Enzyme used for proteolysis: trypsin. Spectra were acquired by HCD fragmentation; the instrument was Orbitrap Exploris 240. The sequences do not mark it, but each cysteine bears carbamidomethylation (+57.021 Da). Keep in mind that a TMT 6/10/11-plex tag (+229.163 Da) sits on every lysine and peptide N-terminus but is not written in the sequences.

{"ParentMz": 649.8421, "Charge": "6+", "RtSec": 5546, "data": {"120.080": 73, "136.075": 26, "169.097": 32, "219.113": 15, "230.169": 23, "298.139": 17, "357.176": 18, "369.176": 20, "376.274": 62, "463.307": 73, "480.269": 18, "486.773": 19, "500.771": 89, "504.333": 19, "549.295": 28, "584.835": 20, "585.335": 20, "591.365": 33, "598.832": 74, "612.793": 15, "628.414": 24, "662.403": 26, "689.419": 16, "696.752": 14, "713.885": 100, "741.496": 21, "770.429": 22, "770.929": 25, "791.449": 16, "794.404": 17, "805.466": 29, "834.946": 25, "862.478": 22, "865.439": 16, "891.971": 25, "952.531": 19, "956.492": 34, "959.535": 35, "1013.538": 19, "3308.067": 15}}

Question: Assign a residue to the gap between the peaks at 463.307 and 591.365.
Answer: Gap of 128.058 observed, consistent with residue mass 128.059 for glutamine (Q).

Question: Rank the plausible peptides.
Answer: SAIRDNNPVVMLENELMYGVAFELPAEAQSK, very strong, 99%

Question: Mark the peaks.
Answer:
713.885: b11++
500.771: b7++
598.832: b9++
463.307: y2
120.080: imm(F)
376.274: y1
959.535: y7
956.492: b15++
591.365: y3
169.097: internal-PA
549.295: b8++
136.075: imm(Y)
662.403: y4
834.946: b13++
770.929: b12++ isotope
891.971: b14++
230.169: whole tag
770.429: b12++
862.478: y6
369.176: internal-PAEA
480.269: y7++
357.176: internal-LEN
298.139: internal-PAE
791.449: y5
219.113: internal-AF